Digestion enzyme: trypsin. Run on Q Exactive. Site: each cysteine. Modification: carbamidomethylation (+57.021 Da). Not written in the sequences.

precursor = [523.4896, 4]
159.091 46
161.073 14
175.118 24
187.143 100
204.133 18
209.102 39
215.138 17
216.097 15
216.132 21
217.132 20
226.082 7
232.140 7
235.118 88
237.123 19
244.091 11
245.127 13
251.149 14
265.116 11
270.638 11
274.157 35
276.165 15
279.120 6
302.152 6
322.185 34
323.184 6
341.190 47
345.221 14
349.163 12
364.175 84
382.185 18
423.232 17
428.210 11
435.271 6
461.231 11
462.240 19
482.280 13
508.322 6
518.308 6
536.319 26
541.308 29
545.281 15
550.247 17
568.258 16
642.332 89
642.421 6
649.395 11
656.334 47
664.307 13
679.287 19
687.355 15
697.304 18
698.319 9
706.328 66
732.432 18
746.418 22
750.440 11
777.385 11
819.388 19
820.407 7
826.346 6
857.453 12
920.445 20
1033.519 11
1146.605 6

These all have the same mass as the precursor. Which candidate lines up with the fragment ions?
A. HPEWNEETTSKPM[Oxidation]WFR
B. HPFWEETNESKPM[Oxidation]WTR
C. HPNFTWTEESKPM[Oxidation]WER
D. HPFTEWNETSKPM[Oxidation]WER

Selected: B, HPFWEETNESKPM[Oxidation]WTR. Count the b and y ions that match: 4 for A, 10 for B, 3 for C and 3 for D.

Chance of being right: 0.99
Peak identities: 642.332 -> y5-CH4SO, 235.118 -> b2, 364.175 -> b3-H2O, 706.328 -> y5, 159.091 -> imm(W), 175.118 -> y1, 679.287 -> b5-H2O, 462.240 -> y3, 382.185 -> b3, 697.304 -> b5, 550.247 -> b4-H2O, 568.258 -> b4, 545.281 -> y4-CH4SO, 276.165 -> y2, 857.453 -> y7-CH4SO, 461.231 -> y7++, 826.346 -> b6